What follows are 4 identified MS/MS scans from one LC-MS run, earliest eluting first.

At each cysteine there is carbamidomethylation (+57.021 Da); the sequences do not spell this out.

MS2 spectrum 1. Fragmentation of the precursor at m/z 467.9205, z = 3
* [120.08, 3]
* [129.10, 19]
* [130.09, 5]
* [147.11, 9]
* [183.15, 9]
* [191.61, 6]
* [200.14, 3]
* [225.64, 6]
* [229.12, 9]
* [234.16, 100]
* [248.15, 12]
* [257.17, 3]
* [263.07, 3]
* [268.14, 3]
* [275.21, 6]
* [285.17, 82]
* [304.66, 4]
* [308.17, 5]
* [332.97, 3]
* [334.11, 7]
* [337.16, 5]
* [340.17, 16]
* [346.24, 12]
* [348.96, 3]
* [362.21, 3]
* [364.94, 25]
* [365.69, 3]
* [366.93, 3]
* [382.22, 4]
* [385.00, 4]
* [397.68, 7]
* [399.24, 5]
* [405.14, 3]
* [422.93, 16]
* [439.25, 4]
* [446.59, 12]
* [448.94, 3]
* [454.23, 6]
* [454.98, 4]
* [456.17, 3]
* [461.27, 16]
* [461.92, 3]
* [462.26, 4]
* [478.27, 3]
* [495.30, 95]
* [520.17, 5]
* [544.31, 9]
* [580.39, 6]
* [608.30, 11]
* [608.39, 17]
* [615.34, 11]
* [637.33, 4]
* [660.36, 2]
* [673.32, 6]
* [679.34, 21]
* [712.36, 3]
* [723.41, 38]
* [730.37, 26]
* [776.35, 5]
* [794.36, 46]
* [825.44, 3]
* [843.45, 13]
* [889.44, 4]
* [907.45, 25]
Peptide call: RQPILDAM(+15.99)DAKK (prob. 99%)
PTMs: oxidation on M8 | Monoisotopic mass: 1400.7446 Da | Backbone bonds with an ion: 10 of 11 | Protein match: Serine/threonine-protein kinase 3 (STK3, Q13188)
Annotated peaks:
* [120.08, 3] [?]
* [129.10, 19] [y1-18]
* [130.09, 5] [y1-17]
* [147.11, 9] [y1]
* [183.15, 9] [?]
* [191.61, 6] [b3^2]
* [200.14, 3] [int(AK)]
* [225.64, 6] [?]
* [229.12, 9] [int(LD)]
* [234.16, 100] [?]
* [248.15, 12] [b4^2]
* [257.17, 3] [a2]
* [263.07, 3] [int(M(+15.99)D)]
* [268.14, 3] [b2-17]
* [275.21, 6] [y2]
* [285.17, 82] [b2]
* [304.66, 4] [y5^2]
* [308.17, 5] [y6-64^2]
* [332.97, 3] [?]
* [334.11, 7] [int(DAM(+15.99))]
* [337.16, 5] [?]
* [340.17, 16] [y6^2]
* [346.24, 12] [y3]
* [348.96, 3] [?]
* [362.21, 3] [b6^2]
* [364.94, 25] [?]
* [365.69, 3] [y7-64^2]
* [366.93, 3] [?]
* [382.22, 4] [b3]
* [385.00, 4] [?]
* [397.68, 7] [y7^2]
* [399.24, 5] [?]
* [405.14, 3] [int(AM(+15.99)DA)]
* [422.93, 16] [?]
* [439.25, 4] [int(PILD)]
* [446.59, 12] [p-64^3]
* [448.94, 3] [?]
* [454.23, 6] [y8^2]
* [454.98, 4] [?]
* [456.17, 3] [?]
* [461.27, 16] [y4]
* [461.92, 3] [p-18^3]
* [462.26, 4] [?]
* [478.27, 3] [b4-17]
* [495.30, 95] [b4]
* [520.17, 5] [?]
* [544.31, 9] [y5-64]
* [580.39, 6] [a5]
* [608.30, 11] [y5]
* [608.39, 17] [b5]
* [615.34, 11] [y6-64]
* [637.33, 4] [?]
* [660.36, 2] [?]
* [673.32, 6] [?]
* [679.34, 21] [y6]
* [712.36, 3] [?]
* [723.41, 38] [b6]
* [730.37, 26] [y7-64]
* [776.35, 5] [?]
* [794.36, 46] [?]
* [825.44, 3] [?]
* [843.45, 13] [y8-64]
* [889.44, 4] [y8-18]
* [907.45, 25] [y8]

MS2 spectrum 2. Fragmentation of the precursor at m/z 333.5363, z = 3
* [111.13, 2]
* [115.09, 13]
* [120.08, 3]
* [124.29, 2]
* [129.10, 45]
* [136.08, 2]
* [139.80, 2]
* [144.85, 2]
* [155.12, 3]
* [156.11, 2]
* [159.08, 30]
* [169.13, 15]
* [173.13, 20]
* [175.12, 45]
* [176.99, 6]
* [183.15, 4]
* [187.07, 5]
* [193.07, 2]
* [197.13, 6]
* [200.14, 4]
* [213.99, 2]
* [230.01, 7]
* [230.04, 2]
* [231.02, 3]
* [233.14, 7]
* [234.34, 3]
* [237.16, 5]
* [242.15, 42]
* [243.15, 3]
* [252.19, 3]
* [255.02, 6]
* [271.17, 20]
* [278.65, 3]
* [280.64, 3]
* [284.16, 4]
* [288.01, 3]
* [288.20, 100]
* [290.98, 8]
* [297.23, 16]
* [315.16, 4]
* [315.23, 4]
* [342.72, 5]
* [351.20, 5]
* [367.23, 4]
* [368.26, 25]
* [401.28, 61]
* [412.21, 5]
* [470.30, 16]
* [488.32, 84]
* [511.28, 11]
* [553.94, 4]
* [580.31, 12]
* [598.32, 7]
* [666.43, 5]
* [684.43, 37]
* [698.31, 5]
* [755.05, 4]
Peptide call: N(+0.98)AKPVSILR (prob. 99%)
PTMs: deamidation on N1 | Monoisotopic mass: 997.5920 Da | Backbone bonds with an ion: 7 of 8 | Protein match: Serine/threonine-protein kinase 3 (STK3, Q13188)
Annotated peaks:
* [111.13, 2] [?]
* [115.09, 13] [?]
* [120.08, 3] [?]
* [124.29, 2] [?]
* [129.10, 45] [?]
* [136.08, 2] [?]
* [139.80, 2] [?]
* [144.85, 2] [?]
* [155.12, 3] [?]
* [156.11, 2] [?]
* [159.08, 30] [a2]
* [169.13, 15] [int(PV-28)]
* [173.13, 20] [?]
* [175.12, 45] [y1]
* [176.99, 6] [?]
* [183.15, 4] [?]
* [187.07, 5] [b2]
* [193.07, 2] [?]
* [197.13, 6] [int(PV)]
* [200.14, 4] [int(AK)]
* [213.99, 2] [?]
* [230.01, 7] [?]
* [230.04, 2] [?]
* [231.02, 3] [?]
* [233.14, 7] [?]
* [234.34, 3] [?]
* [237.16, 5] [?]
* [242.15, 42] [?]
* [243.15, 3] [?]
* [252.19, 3] [?]
* [255.02, 6] [?]
* [271.17, 20] [y2-17]
* [278.65, 3] [?]
* [280.64, 3] [?]
* [284.16, 4] [int(PVS)]
* [288.01, 3] [?]
* [288.20, 100] [y2]
* [290.98, 8] [?]
* [297.23, 16] [?]
* [315.16, 4] [b3]
* [315.23, 4] [?]
* [342.72, 5] [y6^2]
* [351.20, 5] [?]
* [367.23, 4] [?]
* [368.26, 25] [?]
* [401.28, 61] [y3]
* [412.21, 5] [b4]
* [470.30, 16] [y4-18]
* [488.32, 84] [y4]
* [511.28, 11] [b5]
* [553.94, 4] [?]
* [580.31, 12] [b6-18]
* [598.32, 7] [b6]
* [666.43, 5] [y6-18]
* [684.43, 37] [y6]
* [698.31, 5] [?]
* [755.05, 4] [?]

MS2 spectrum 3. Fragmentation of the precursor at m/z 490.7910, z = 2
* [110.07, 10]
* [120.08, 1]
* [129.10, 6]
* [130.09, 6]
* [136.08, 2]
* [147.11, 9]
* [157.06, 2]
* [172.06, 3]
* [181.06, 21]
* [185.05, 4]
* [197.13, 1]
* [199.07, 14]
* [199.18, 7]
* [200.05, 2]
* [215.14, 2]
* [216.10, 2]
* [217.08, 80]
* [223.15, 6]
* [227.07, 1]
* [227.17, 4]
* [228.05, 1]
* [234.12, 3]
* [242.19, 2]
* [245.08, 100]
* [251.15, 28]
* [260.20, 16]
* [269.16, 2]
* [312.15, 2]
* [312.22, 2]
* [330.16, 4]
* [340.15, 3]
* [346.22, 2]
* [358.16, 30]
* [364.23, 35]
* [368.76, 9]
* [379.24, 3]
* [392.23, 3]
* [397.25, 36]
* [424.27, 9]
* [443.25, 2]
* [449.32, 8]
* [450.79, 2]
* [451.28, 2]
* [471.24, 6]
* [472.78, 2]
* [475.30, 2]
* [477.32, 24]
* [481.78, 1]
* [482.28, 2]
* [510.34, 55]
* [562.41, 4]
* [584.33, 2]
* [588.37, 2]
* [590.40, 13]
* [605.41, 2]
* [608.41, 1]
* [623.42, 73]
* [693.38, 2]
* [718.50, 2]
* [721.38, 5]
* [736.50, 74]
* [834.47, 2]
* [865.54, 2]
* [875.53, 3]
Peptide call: N(+0.98)ELLLHLK (prob. 99%)
PTMs: deamidation on N1 | Monoisotopic mass: 979.5702 Da | Backbone bonds with an ion: 7 of 7 | Protein match: Ras association domain-containing protein 2 (RASSF2, P50749)
Annotated peaks:
* [110.07, 10] [imm. H]
* [120.08, 1] [?]
* [129.10, 6] [y1-18]
* [130.09, 6] [y1-17]
* [136.08, 2] [?]
* [147.11, 9] [y1]
* [157.06, 2] [?]
* [172.06, 3] [?]
* [181.06, 21] [?]
* [185.05, 4] [?]
* [197.13, 1] [?]
* [199.07, 14] [?]
* [199.18, 7] [int(LL-28)]
* [200.05, 2] [?]
* [215.14, 2] [?]
* [216.10, 2] [?]
* [217.08, 80] [a2]
* [223.15, 6] [int(LH-28)]
* [227.07, 1] [b2-18]
* [227.17, 4] [int(LL)]
* [228.05, 1] [b2-17]
* [234.12, 3] [?]
* [242.19, 2] [y2-18]
* [245.08, 100] [b2]
* [251.15, 28] [int(LH)]
* [260.20, 16] [y2]
* [269.16, 2] [?]
* [312.15, 2] [?]
* [312.22, 2] [y5^2]
* [330.16, 4] [a3]
* [340.15, 3] [b3-18]
* [346.22, 2] [?]
* [358.16, 30] [b3]
* [364.23, 35] [int(LLH)]
* [368.76, 9] [y6^2]
* [379.24, 3] [y3-18]
* [392.23, 3] [?]
* [397.25, 36] [y3]
* [424.27, 9] [y7-18^2]
* [443.25, 2] [?]
* [449.32, 8] [?]
* [450.79, 2] [?]
* [451.28, 2] [?]
* [471.24, 6] [b4]
* [472.78, 2] [?]
* [475.30, 2] [?]
* [477.32, 24] [int(LLLH)]
* [481.78, 1] [p-18^2]
* [482.28, 2] [p-18^2 13C]
* [510.34, 55] [y4]
* [562.41, 4] [?]
* [584.33, 2] [b5]
* [588.37, 2] [?]
* [590.40, 13] [?]
* [605.41, 2] [?]
* [608.41, 1] [?]
* [623.42, 73] [y5]
* [693.38, 2] [?]
* [718.50, 2] [?]
* [721.38, 5] [b6]
* [736.50, 74] [y6]
* [834.47, 2] [b7]
* [865.54, 2] [y7]
* [875.53, 3] [?]

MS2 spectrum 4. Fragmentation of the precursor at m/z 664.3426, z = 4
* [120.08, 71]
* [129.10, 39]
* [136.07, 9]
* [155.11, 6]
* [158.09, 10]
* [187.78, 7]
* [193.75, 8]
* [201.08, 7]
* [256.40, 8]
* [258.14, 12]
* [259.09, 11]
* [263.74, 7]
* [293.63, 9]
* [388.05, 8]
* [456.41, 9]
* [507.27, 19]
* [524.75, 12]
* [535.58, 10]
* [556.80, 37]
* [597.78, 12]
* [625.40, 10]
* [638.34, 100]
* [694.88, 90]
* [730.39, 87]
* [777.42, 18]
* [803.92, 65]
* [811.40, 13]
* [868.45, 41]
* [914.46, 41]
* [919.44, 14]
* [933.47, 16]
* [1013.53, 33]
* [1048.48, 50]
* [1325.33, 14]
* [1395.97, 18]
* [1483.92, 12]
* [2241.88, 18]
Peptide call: FKIENSAEEFALYVVHTSGEKQK (prob. 90%)
PTMs: none | Monoisotopic mass: 2653.3388 Da | Backbone bonds with an ion: 9 of 22 | Protein match: Ras association domain-containing protein 2 (RASSF2, P50749)
Annotated peaks:
* [120.08, 71] [imm. F]
* [129.10, 39] [y1-18]
* [136.07, 9] [imm. Y]
* [155.11, 6] [?]
* [158.09, 10] [?]
* [187.78, 7] [?]
* [193.75, 8] [?]
* [201.08, 7] [int(AE)]
* [256.40, 8] [?]
* [258.14, 12] [y2-17]
* [259.09, 11] [int(EE)]
* [263.74, 7] [?]
* [293.63, 9] [?]
* [388.05, 8] [?]
* [456.41, 9] [?]
* [507.27, 19] [y9^2]
* [524.75, 12] [b9^2]
* [535.58, 10] [?]
* [556.80, 37] [y10^2]
* [597.78, 12] [?]
* [625.40, 10] [?]
* [638.34, 100] [y11^2]
* [694.88, 90] [y12^2]
* [730.39, 87] [y13^2]
* [777.42, 18] [y7]
* [803.92, 65] [y14^2]
* [811.40, 13] [?]
* [868.45, 41] [y15^2]
* [914.46, 41] [y8]
* [919.44, 14] [b8]
* [933.47, 16] [?]
* [1013.53, 33] [y9]
* [1048.48, 50] [b9]
* [1325.33, 14] [?]
* [1395.97, 18] [?]
* [1483.92, 12] [?]
* [2241.88, 18] [?]

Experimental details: Organism(s): Homo sapiens. enzyme=trypsin. Ion dissociation was performed by HCD.